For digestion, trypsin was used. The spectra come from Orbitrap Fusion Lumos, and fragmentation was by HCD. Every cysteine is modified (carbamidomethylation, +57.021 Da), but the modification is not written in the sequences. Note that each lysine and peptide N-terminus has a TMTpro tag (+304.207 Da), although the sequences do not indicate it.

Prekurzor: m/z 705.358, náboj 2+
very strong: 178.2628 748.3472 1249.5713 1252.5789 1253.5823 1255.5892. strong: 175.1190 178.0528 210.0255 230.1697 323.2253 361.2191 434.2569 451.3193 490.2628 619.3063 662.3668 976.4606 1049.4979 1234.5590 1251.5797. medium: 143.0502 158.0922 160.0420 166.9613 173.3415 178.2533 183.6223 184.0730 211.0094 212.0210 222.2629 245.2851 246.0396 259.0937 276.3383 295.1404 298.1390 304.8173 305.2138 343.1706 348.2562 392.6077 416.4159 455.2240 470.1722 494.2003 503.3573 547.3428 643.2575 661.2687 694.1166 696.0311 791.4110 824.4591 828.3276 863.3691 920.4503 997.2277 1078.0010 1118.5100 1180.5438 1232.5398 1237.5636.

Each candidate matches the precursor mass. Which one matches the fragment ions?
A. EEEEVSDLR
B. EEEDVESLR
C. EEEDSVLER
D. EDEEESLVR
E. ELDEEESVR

(E)

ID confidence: 0.99
Annotated peaks: [(158.0922, "y1-NH3"), (175.1190, "y1"), (305.2138, "tag ion"), (361.2191, "y3"), (434.2569, "b1"), (490.2628, "y4"), (547.3428, "b2"), (619.3063, "y5"), (662.3668, "b3"), (748.3472, "y6"), (791.4110, "b4"), (863.3691, "y7"), (920.4503, "b5"), (976.4606, "y8"), (1049.4979, "b6"), (1118.5100, "b7-H2O")]